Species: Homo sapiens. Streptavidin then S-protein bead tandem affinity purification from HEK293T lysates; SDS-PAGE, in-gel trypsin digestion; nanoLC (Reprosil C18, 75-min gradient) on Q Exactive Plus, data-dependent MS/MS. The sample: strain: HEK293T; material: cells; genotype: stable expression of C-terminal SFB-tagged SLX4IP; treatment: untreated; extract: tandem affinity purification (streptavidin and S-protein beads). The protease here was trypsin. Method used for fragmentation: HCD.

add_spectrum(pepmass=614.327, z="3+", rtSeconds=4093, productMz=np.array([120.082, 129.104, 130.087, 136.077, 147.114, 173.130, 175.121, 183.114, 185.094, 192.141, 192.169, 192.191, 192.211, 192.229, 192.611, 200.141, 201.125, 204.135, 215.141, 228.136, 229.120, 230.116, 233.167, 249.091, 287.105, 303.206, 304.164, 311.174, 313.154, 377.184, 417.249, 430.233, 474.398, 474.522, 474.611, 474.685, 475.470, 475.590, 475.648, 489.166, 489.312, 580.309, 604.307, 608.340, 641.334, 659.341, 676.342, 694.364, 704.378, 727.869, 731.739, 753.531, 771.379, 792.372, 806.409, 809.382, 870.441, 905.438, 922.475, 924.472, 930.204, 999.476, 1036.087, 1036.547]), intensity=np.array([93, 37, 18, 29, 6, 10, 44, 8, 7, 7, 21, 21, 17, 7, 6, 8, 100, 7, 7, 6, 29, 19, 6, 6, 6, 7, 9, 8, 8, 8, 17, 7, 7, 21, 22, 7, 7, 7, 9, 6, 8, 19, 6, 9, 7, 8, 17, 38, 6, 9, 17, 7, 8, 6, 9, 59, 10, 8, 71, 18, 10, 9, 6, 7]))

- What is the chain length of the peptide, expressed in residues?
  15 residues long.

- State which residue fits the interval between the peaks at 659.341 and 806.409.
  The difference is 147.068, which corresponds to phenylalanine (F), residue mass 147.068.

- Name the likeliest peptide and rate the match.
  TTQVTQFILDNYIER
Conf.: very strong, 99%
Could also be: n/a

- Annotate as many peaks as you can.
  175.121 y1+, 304.164 y2+, 417.249 y3+, 580.309 y4+, 694.364 y5+, 809.382 y6+, 922.475 y7+, 430.233 b4+, 659.341 b6+, 806.409 b7+, 676.342 y5-H2O+, 792.372 y6-NH3+, 905.438 y7-NH3+, 185.094 b2-H2O+, 313.154 b3-H2O+, 641.334 b6-H2O+, 173.130 int(VT-CO), 183.114 int(VT-H2O), 200.141 int(QV-CO), 201.125 int(VT), 228.136 int(QV), 229.120 int(LD), 230.116 int(TQ), 377.184 int(TQF), 120.082 immonium F, 136.077 immonium Y

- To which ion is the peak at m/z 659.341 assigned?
  What appears at m/z 659.341 is b6+, namely the first 6 residues (TTQVTQ), charge 1+.

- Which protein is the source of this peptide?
  ATP-dependent DNA/RNA helicase DHX36 (DHX36, Q9H2U1), residues 237 to 251.

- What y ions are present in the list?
  y1, y2, y3, y4, y5, y6 and y7.

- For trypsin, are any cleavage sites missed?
  There are none.